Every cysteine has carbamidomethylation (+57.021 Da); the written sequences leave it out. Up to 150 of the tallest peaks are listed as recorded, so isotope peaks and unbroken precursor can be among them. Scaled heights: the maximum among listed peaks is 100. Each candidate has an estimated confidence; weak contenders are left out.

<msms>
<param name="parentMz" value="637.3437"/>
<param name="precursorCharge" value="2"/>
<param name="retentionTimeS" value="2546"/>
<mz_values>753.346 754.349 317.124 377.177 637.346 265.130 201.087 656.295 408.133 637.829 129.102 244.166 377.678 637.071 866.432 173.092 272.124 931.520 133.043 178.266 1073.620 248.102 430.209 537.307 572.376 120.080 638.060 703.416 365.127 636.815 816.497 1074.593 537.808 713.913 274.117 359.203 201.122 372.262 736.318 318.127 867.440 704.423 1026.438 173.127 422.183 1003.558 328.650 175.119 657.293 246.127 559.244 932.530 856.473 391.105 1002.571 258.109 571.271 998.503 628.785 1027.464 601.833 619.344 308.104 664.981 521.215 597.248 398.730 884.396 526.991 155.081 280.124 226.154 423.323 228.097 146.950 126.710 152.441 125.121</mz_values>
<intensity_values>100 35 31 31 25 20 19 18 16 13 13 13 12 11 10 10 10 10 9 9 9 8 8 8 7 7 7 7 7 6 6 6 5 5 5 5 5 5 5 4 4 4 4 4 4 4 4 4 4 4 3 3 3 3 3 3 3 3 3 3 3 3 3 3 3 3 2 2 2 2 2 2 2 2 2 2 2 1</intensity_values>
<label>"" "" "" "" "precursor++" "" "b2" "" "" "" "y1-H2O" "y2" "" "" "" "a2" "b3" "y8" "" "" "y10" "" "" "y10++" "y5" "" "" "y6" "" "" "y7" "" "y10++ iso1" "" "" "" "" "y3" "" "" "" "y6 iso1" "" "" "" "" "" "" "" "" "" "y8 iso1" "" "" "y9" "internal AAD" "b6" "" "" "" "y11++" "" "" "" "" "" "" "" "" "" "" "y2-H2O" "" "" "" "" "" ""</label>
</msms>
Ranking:
- AEAADLMSLKPK (0.99)
Modifications: none | Calculated mass: 1272.6748 Da | Explained intensity: 26% | Bond coverage: 9 of 11 | Precursor neutral mass: 1272.673 Da | Residues whose order the peaks leave open: S8-L9, P11-K12

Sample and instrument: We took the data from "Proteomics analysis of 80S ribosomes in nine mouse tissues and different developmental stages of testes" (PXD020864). The sample derives from Mus musculus. Sample details: material: brain; time: adult; extract: 80S ribosome (monosome) proteins. The protease here was trypsin. Tandem mass spectra were obtained on Orbitrap Fusion Lumos by means of HCD fragmentation.